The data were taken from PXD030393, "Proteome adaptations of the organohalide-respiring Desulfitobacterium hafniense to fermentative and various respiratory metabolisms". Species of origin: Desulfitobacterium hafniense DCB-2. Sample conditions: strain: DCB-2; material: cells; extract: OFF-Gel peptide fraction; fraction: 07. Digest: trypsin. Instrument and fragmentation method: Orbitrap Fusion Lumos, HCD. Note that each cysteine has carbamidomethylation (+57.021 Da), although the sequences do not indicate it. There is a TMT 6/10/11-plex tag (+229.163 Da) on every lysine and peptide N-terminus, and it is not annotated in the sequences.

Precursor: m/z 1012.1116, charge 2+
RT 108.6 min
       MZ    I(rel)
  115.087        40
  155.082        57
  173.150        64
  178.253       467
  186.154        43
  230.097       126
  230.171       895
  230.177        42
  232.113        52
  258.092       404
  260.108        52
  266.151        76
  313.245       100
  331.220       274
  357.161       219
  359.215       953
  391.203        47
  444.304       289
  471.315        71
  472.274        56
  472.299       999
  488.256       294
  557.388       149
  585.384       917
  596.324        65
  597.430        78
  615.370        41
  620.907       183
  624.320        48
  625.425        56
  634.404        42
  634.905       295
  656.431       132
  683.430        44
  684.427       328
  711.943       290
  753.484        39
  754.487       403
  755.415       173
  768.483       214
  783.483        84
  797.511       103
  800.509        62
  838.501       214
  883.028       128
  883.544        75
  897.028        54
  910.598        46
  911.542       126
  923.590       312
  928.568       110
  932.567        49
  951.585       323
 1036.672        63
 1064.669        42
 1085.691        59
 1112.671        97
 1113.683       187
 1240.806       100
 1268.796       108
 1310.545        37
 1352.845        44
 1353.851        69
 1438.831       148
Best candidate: EILPTQKPGLPCVL, probability 0.99
Modifications: only the fixed ones; Error: +6.6 ppm; Bonds covered: 11 of 13; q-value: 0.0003; Protein: Succinate--CoA ligase (ADP-forming) (Dhaf_3089, B8G051); Organism: Desulfitobacterium hafniense
Labelled peaks: y3 +CVL (391.20) | y4 +P (488.26) | y7 +PGL (755.42) | y8 +K (1112.67) | y11 +PTQ (1438.83) | b1 +E (359.22) | b2 +I (472.30) | b3 +L (585.38) | b5 +PT (783.48) | b6 +Q (911.54) | b7 +K (1268.80) | b7++ (634.91) | b8++ +P (683.43) | b9++ +G (711.94) | b10++ +L (768.48) | b12++ +PC (897.03) | a1 (331.22) | a2 (444.30) | a3 (557.39) | a6 (883.54) | a7 (1240.81) | PG internal (155.08) | PC-CO internal (230.10) | CV-CO internal (232.11) | PC internal (258.09) | CV internal (260.11) | PCV internal (357.16) | PGLPCV internal (624.32) | KPGL internal (625.43) | PTQK internal (684.43) | PTQKPG internal (838.50) | intact tag (230.17)